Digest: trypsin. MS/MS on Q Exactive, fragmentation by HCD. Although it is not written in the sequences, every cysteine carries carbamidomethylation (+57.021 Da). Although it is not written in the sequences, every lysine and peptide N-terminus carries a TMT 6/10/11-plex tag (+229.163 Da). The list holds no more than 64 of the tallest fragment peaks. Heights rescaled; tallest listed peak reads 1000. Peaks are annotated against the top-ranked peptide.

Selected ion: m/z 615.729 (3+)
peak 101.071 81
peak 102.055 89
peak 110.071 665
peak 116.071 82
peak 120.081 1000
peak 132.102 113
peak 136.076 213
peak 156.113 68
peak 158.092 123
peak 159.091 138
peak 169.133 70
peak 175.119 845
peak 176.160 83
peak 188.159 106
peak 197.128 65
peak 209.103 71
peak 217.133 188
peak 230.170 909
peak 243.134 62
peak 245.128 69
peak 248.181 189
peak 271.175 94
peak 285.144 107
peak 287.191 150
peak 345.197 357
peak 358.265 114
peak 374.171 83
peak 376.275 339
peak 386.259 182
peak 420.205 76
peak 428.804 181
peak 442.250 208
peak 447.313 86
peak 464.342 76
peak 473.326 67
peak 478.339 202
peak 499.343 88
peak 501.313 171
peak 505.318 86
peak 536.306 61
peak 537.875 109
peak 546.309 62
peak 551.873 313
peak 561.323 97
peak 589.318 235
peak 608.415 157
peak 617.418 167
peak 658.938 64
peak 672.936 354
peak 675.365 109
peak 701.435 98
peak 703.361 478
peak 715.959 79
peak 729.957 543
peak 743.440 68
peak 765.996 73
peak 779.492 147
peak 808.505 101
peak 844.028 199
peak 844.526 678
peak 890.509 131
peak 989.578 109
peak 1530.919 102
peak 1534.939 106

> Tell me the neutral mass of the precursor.
Subtract 1.00728 from the m/z and multiply the result by 3: 1844.165 Da.

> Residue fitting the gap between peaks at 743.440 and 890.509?
The interval measures 147.069 and matches phenylalanine (F), residue mass 147.068.

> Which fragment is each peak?
y1 +R 175.119, y4 +NVI 501.313, y6 +LE 743.440, y7 +F 890.509, y8 +V 989.578, b1 +G 287.191, b2 +V 386.259, b3 +L 499.343, b4^2 +K 428.804, b5^2 +V 478.339, b6^2 +F 551.873, b7^2 +L 608.415, b8^2 +E 672.936, b9^2 +N 729.957, b10^2 +V 779.492, y1-17 158.092, y2-17 271.175, a2 358.265, imm(E) 102.055, imm(F) 120.081, tag ion 230.170

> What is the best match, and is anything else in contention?
- GVLKVFLENVIR | confident

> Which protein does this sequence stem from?
Histone H4 (P62796), residues 57 to 68 (shared; other genes: 16).